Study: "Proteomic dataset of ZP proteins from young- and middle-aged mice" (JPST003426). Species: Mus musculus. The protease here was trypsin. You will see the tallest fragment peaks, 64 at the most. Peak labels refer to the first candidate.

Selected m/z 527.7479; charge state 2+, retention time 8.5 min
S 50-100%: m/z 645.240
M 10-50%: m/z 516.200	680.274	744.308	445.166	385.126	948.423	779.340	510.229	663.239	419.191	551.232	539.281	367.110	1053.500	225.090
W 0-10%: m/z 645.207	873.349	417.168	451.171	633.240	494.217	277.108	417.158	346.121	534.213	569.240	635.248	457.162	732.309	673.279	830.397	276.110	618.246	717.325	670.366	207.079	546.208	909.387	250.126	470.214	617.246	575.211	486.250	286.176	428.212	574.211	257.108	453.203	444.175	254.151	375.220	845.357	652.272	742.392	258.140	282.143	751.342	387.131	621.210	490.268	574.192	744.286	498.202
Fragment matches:
mz,ion
258.140,y2-H2O
367.110,b3-H2O
375.220,y3
385.126,b3
470.214,a4
486.250,y4
498.202,b4
539.281,y5-H2O
551.232,b5-H2O
569.240,b5
670.366,y6
680.274,b6
751.342,a7
779.340,b7
830.397,y7
Proposed peptide: SHC[Carbamidomethyl]IAE[Dehydrated]VEK (0.90)
Modifications: carbamidomethylation on C3 and dehydration on E6 | Formula: C44H71N13O15S | Calculated monoisotopic mass: 1053.4913 Da | Precursor error: -9.6 ppm | Explained intensity: 23% | Backbone bonds with an ion: 6 of 8 | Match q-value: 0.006 | Protein's organism: Bos taurus | Residues whose order the peaks leave open: S1-H2, E8-K9